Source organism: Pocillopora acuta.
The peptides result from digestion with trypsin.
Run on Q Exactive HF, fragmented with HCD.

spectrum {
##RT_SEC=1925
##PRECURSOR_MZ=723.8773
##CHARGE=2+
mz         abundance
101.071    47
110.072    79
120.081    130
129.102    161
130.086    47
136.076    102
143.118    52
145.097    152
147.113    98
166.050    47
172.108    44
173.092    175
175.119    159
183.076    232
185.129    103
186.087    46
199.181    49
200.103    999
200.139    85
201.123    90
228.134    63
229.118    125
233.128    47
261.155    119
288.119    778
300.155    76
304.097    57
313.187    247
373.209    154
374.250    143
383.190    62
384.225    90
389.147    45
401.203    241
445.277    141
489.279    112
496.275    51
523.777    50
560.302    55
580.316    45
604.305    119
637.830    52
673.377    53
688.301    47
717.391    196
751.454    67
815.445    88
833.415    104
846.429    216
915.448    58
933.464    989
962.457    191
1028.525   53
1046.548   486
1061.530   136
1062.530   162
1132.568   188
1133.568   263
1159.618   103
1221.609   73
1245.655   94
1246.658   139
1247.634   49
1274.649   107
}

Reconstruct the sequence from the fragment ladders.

The precursor, m/z 723.8773 with charge state 2+, has neutral mass 1445.740 Da.

The y ions, taken from the C-terminus, build up from water plus a proton (19.018):
y1 175.119: +156.101 = R
y3 374.250: +199.131 = a gap, perhaps A + K
y4 489.279: +115.029 = D
y5 604.305: +115.026 = D
y6 717.391: +113.086 = L/I
y7 846.429: +129.038 = E
y8 933.464: +87.035 = S
y9 1046.548: +113.084 = L/I
y10 1159.618: +113.070 = L/I
y11 1274.649: +115.031 = D
From the last y ion to the intact peptide (MH+): 172.10 = a gap, perhaps A + T

The b ions, taken from the N-terminus, build up from a proton (1.007):
b2 173.092: +172.085 = a gap, perhaps A + T
b3 288.119: +115.027 = D
b4 401.203: +113.084 = L/I

What the steps support is [gap 172.085]DLLSELDD[gap 199.131]R; they leave the rest open. Read L as L or I.

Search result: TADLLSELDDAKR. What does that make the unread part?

The gap of 172.085 is TA, calculated 172.085.
The gap of 199.131 is AK, calculated 199.132.
Calculated mass 1445.736 Da; observed 1445.740 Da.

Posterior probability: 99%
Fragment annotation:
  175.119 y1
  374.250 y3
  489.279 y4
  604.305 y5
  717.391 y6
  846.429 y7
  933.464 y8
  1046.548 y9
  523.777 y9 2+
  1159.618 y10
  580.316 y10 2+
  1274.649 y11
  637.830 y11 2+
  173.092 b2
  288.119 b3
  401.203 b4
  915.448 y8-H2O
  1028.525 y9-H2O
  383.190 b4-H2O
  496.275 b5-H2O
  145.097 a2
  373.209 a4
  200.139 int AK
  201.123 int LS
  229.118 int DL
  300.155 int ADL
Looks chimeric with: AQIAVEC(cam)LDALNK [z=2] - y1 147.113, b2 200.103, y2 261.155, b3 313.187, b4 384.225, y4 445.277, y5 560.302, y7 833.415, y8 962.457, y9 1061.530, y10 1132.568, y11 1245.655